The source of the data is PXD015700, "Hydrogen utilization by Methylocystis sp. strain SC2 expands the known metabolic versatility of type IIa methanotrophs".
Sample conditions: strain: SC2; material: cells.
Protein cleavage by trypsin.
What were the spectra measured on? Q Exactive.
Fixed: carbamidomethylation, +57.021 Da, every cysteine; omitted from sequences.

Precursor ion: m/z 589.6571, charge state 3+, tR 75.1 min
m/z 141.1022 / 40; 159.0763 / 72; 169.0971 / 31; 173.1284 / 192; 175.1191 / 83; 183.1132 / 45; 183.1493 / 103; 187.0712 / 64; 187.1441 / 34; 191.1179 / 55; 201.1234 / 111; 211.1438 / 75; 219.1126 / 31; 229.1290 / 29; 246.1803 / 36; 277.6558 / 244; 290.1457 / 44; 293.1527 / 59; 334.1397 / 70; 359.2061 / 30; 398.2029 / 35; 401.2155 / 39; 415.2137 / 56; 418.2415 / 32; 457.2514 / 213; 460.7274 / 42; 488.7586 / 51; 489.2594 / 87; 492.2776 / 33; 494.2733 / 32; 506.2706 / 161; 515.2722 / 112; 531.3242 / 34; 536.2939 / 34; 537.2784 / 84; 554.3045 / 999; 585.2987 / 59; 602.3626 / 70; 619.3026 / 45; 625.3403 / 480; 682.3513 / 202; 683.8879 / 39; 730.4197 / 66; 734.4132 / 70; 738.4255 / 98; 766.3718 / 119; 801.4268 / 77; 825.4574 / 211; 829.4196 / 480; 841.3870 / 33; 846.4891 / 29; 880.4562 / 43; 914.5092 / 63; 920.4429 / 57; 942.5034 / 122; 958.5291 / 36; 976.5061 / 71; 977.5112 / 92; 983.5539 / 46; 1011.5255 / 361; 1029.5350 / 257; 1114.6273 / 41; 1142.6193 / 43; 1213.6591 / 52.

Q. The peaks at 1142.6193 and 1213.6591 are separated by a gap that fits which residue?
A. The interval measures 71.0398 and matches alanine (A), residue mass 71.0371.

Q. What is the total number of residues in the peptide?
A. Residue count: 16.

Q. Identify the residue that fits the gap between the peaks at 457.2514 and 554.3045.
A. The gap amounts to 97.0531; the matching residue is proline (P) at residue mass 97.0528.

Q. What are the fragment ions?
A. 141.10 [int(AP-CO)]; 159.08 [int(EG-CO)]; 169.10 [int(AP)]; 173.13 [int(IS-CO)]; 175.12 [y1+]; 183.11 [int(IS-H2O)]; 187.07 [int(EG)]; 201.12 [int(IS)]; 229.13 [y4++]; 277.66 [y5++]; 334.14 [int(EGF)]; 415.21 [b7++]; 457.25 [y4+]; 506.27 [b9-H2O++]; 515.27 [b9++]; 537.28 [y5-NH3+]; 554.30 [y5+]; 682.35 [b6+]; 738.43 [y7+]; 801.43 [a7+]; 825.46 [y8+]; 829.42 [b7+]; 914.51 [a8+]; 942.50 [b8+]; 1011.53 [b9-H2O+]; 1029.54 [b9+]; 1114.63 [a10+]; 1142.62 [b10+]; 1213.66 [b11+]

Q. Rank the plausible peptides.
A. RPEIEGFISIAPPANR (99%)

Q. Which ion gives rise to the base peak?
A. The ion at m/z 554.3045 is y5+, corresponding to the last 5 residues (PPANR), charge 1+.

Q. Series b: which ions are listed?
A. b6, b7, b8, b9, b10 and b11.